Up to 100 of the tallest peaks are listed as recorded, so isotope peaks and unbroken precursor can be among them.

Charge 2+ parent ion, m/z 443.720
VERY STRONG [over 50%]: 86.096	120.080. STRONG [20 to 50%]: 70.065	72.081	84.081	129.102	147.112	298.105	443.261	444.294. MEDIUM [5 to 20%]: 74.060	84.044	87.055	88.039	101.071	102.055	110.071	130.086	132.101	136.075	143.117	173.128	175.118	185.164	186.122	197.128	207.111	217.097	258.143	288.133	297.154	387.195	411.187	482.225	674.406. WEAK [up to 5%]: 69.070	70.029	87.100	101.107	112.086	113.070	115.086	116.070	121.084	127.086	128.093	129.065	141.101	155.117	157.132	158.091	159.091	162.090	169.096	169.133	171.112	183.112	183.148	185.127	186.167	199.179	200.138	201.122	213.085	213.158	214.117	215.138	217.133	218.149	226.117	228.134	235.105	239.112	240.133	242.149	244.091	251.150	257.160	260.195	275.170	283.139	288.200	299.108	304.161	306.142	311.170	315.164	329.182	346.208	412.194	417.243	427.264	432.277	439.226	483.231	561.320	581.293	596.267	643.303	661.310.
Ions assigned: imm. L/I (86.096) | imm. F (120.080) | imm. V (72.081) | imm. K-NH3 (84.081) | y2 (298.105) | y1 (147.112) | y1-H2O (129.102) | y4 (482.225) | a2 (207.111) | y1-NH3 (130.086) | y3 (411.187) | int SAV (258.143) | b2-H2O (217.097) | b4-H2O (387.195) | b3-H2O (288.133) | int AV-CO (143.117) | b2 (235.105) | imm. F iso1 (121.084) | int AL-CO (157.132) | imm. L/I iso1 (87.100) | int AV (171.112) | b3 (306.142) | int AVA (242.149) | y4 iso1 (483.231) | int AL (185.127) | int SAVA (329.182) | imm. K (101.107) | y5 (581.293) | int SAV-H2O (240.133) | y2 iso1 (299.108)
Ranking: {"FSAVALC[+47.9847]K": "90%"}
Elemental formula: C38H63N9O13S
Theoretical neutral mass: 885.4266 Da
Share of listed intensity explained: 54%
Bonds covered: 6 of 7
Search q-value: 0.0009
Source protein: Ubiquitin carboxyl-terminal hydrolase isozyme L1 (Uchl1, Q9R0P9)
Location: 214-221
Taxon: Mus musculus
Order not shown by the fragments: F1-S2

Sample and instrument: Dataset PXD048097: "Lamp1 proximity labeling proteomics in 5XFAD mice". The origin of the sample is Mus musculus. Sample conditions: treatment: proximity labeling with Lamp1 bait. Proteins were proteolysed with trypsin. Recorded with HCD fragmentation (instrument: Q Exactive).